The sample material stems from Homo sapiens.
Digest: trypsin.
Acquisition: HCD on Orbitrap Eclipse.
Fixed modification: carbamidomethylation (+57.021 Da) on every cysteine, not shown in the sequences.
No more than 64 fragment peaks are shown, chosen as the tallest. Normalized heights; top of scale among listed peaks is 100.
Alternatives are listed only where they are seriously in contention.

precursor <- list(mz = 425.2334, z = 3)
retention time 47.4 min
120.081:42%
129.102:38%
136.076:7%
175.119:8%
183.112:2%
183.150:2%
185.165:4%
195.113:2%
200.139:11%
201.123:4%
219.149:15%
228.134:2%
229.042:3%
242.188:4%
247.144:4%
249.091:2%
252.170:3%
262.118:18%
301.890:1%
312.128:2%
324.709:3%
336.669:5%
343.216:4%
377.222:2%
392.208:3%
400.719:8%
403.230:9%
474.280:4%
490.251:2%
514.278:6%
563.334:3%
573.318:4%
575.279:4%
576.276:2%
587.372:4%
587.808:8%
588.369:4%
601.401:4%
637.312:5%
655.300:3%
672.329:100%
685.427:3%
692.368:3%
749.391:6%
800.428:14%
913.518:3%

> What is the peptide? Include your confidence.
{"VFNLKPGDVER": "99%"}

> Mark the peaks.
175.119	y1
403.230	y3
575.279	y5
672.329	y6
336.669	y6^2
800.428	y7
400.719	y7^2
913.518	y8
514.278	y9^2
587.808	y10^2
247.144	b2
474.280	b4
655.300	y6-17
392.208	y7-17^2
219.149	a2
200.139	NL-28 internal
228.134	NL internal
242.188	LK internal
262.118	FN internal
120.081	imm. F

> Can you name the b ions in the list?
b2 and b4.

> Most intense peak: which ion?
The peak at m/z 672.329 is assigned to y6, which represents the last 6 residues (PGDVER), charge 1+.

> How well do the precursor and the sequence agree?
Theoretical m/z = 425.2348, thus error = -3.3 ppm.

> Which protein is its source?
Protein kinase C gamma type (PRKCG, P05129), residues 228 to 238.